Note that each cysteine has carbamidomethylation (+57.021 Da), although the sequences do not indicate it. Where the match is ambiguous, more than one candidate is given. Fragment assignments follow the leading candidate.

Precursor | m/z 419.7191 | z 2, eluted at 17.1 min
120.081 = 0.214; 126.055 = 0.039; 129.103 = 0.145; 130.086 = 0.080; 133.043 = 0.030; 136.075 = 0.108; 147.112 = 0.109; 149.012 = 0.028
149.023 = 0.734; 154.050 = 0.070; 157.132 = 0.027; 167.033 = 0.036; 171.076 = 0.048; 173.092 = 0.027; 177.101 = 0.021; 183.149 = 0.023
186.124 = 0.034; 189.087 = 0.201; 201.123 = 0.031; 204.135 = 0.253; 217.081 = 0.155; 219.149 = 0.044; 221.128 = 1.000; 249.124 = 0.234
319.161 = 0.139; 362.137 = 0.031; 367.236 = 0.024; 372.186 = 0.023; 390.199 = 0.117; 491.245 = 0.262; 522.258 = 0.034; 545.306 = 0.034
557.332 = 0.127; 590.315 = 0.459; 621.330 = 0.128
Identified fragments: Imm-F = 120.081, y1-H2O = 129.103, y1-NH3 = 130.086, y1 = 147.112, int. TA = 173.092, y2-H2O = 186.124, int. VT = 201.123, y2 = 204.135, a2 = 221.128, b2 = 249.124, y3 = 319.161, y4-H2O = 372.186, y4 = 390.199, y5 = 491.245, y6 = 590.315
Likeliest peptide: TFVTADGK, probability 0.99
Modified residues: none; Elemental formula: C37H59N9O13; Share of listed intensity explained: 62%; Order taken from the database: T1-F2

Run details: In terms of species, the sample is from Canis lupus familiaris. Experimental condition: strain: MDCK; material: small extracellular vesicles (100,000 g pellet) from conditioned medium; medium: culture medium without fetal bovine serum. Protein digestion was performed with trypsin. Mass spectrometer: Q Exactive.